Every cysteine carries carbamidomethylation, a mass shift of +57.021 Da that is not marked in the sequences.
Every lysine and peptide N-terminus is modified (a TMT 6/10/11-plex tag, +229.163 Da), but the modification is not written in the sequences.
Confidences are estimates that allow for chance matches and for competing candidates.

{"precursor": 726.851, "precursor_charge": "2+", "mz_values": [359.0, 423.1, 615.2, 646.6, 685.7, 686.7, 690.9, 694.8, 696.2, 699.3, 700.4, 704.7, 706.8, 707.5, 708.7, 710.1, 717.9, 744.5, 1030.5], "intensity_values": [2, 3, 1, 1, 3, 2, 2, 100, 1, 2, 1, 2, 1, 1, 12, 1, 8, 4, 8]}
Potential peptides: none found
Neutral mass: 1451.687 Da

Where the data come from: Organism of origin: Saccharomyces cerevisiae. Sample conditions: run type: fraction series; method: TMT 2-plex, multinotch SPS-MS3, Orbitrap Fusion; fraction: fraction 7. Expect fragment mass errors of up to 0.5 m/z.